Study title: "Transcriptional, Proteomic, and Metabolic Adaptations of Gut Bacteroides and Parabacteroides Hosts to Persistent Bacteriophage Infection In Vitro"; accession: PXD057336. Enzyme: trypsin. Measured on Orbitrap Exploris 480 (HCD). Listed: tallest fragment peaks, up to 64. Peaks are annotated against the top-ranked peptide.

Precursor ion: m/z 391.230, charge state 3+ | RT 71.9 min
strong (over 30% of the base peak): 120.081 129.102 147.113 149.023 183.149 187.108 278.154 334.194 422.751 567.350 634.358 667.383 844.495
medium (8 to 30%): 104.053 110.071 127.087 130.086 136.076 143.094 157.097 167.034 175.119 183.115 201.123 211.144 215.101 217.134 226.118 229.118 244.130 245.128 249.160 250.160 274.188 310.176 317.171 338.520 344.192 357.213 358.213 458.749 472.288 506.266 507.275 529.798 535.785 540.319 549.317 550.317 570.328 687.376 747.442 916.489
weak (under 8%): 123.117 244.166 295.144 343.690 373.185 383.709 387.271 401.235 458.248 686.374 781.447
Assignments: 104.053 (M immonium); 129.102 (y1-H2O); 130.086 (y1-NH3); 147.113 (y1); 201.123 (a2); 229.118 (b2); 278.154 (y2); 310.176 (b3-H2O); 357.213 (internal KLD); 422.751 (y7++); 472.288 (y8++); 506.266 (y4); 529.798 (y9++); 567.350 (internal PIKLD); 634.358 (y5); 747.442 (y6); 844.495 (y7)
What it could be:
- IDVPIKLDMK 0.99
Molecular formula: C53H94N12O15S; Share of listed intensity explained: 41%; Bond coverage: 8 of 9; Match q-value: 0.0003; Protein's organism: Bacteroides intestinalis; Measured neutral mass: 1170.668 Da